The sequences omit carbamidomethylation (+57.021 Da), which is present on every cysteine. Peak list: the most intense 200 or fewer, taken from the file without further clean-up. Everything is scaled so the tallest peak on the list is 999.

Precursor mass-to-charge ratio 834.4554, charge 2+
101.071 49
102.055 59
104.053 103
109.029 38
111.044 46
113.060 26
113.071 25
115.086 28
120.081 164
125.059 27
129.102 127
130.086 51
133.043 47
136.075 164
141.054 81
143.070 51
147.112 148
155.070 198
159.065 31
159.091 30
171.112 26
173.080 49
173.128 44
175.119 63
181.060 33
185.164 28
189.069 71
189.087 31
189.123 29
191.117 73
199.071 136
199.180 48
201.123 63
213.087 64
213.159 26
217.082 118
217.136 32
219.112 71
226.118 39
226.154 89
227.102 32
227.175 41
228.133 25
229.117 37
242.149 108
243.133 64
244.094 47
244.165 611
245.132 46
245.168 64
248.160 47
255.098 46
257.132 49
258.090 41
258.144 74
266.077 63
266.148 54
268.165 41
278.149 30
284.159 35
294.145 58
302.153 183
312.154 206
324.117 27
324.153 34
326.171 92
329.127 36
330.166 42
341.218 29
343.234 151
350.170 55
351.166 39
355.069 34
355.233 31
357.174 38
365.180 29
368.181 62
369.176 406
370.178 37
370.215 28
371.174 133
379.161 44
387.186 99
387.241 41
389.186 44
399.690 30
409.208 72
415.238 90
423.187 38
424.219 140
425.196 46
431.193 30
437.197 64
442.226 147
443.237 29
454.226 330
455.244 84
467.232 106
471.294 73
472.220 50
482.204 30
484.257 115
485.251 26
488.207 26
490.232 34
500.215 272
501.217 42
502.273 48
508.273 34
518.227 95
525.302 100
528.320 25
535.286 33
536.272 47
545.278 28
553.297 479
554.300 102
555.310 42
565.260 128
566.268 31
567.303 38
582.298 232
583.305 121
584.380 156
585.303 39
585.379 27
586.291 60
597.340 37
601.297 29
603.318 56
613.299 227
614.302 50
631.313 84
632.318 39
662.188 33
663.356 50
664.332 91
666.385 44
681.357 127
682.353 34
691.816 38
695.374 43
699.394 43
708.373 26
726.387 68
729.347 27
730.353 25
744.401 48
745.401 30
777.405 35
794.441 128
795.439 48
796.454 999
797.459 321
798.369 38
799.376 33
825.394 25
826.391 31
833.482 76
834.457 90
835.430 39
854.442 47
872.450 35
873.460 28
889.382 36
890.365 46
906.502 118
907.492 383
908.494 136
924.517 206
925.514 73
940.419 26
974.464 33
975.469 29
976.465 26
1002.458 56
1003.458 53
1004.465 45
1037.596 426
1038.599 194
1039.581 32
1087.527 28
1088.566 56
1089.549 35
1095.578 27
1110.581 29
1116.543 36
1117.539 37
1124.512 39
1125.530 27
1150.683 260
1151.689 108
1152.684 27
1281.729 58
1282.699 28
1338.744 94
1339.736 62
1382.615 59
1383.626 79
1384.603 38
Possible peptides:
- ESLGMLLQPDLQVPK (prob. 99%)
Modified residues: none
Molecular formula: C74H126N18O23S
Matched intensity: 60%
Protein match: Spermatogenesis-associated protein 31H1 (SPATA31H1, Q68DN1)
Residues: 191-205
Taxon: Homo sapiens
Precursor neutral mass: 1666.896 Da
Order taken from the database: E1-S2
Ions assigned:
101.07  Q immonium
102.06  a1+
104.05  M immonium
129.10  y1-H2O+
130.09  y1-NH3+
147.11  y1+
171.11  internal LG
173.13  internal SL-CO
189.07  internal GM
189.09  a2+
199.07  b2-H2O+
199.18  internal LL-CO
201.12  internal SL
213.09  internal PD
217.08  b2+
217.14  internal ML-CO
226.12  internal QP
226.15  y2-H2O+
227.18  internal LL
228.13  internal QV
229.12  internal DL
242.15  internal LQ
244.17  y2+
245.13  internal ML
245.17  y2+ iso1
258.14  internal SLG
302.15  internal LGM
312.15  b3-H2O+
326.17  internal PDL
330.17  b3+
341.22  internal LQV
343.23  y3+
355.23  internal LLQ
357.17  internal DLQ
369.18  b4-H2O+
370.18  b4-H2O+ iso1
387.19  b4+
389.19  internal SLGM
415.24  internal LGML
454.23  internal LQPD
471.29  y4+
490.23  a5+
500.22  b5-H2O+
501.22  b5-H2O+ iso1
518.23  b5+
553.30  internal PDLQV
554.30  internal PDLQV iso1
584.38  y5+
585.38  y5+ iso1
603.32  a6+
613.30  b6-H2O+
614.30  b6-H2O+ iso1
631.31  b6+
632.32  b6+ iso1
699.39  y6+
726.39  b7-H2O+
744.40  b7+
745.40  b7+ iso1
796.45  y7+
797.46  y7+ iso1
834.46  parent++
854.44  b8-H2O+
872.45  b8+
873.46  b8+ iso1
906.50  y8-H2O+
907.49  y8-NH3+
908.49  y8-NH3+ iso1
924.52  y8+
925.51  y8+ iso1
1037.60  y9+
1038.60  y9+ iso1
1150.68  y10+
1151.69  y10+ iso1
1152.68  y10+ iso2
1281.73  y11+
1338.74  y12+
1339.74  y12+ iso1

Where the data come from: Sample organism: Homo sapiens. Conditions of this sample: material: ejaculated spermatozoa. Digestion was done with trypsin. Dissociation method: HCD.